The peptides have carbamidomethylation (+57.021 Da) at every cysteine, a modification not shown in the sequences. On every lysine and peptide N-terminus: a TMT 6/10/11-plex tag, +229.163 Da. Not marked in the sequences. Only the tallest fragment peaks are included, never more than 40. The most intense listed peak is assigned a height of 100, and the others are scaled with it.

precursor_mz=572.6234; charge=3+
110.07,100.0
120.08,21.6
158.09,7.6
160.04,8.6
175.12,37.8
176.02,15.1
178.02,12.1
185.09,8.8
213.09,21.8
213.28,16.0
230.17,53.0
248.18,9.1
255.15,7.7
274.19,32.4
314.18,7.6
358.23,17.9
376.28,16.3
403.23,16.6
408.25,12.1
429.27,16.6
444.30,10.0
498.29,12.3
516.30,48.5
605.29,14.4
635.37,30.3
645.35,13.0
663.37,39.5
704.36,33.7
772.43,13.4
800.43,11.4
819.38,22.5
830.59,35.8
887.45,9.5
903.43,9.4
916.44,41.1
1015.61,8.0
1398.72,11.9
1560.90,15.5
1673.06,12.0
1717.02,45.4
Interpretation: QASFHPDVSDEVR
How sure: 99%
Could also be: none in contention
Modified residues: only the fixed ones | Theoretical neutral mass: 1714.8478 Da | Error: +0.4 ppm | Protein match: Talin-2 (TLN2, Q9Y4G6) | Protein's organism: Homo sapiens
Assigned peaks: {"110.07": "immonium H", "120.08": "immonium F", "158.09": "y1-NH3", "175.12": "y1", "185.09": "internal-PD-CO", "213.09": "internal-PD", "230.17": "cleaved tag", "274.19": "y2", "358.23": "b1", "403.23": "y3", "429.27": "b2", "498.29": "b3-H2O", "516.30": "b3", "605.29": "y5", "635.37": "a4", "645.35": "b4-H2O", "663.37": "b4", "704.36": "y6", "772.43": "a5", "800.43": "b5", "819.38": "y7", "916.44": "y8"}

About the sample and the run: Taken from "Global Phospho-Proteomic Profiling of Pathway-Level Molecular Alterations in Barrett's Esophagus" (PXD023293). The sample was taken from Homo sapiens. Conditions of this sample: material: esophageal biopsy; multiplexed: Barrett's esophagus, paired adjacent normal and non-Barrett's control biopsies. The proteins underwent trypsin digestion. The spectra were recorded on Q Exactive HF-X. Fragments with a clear isotope pattern were recalculated as singly charged ions.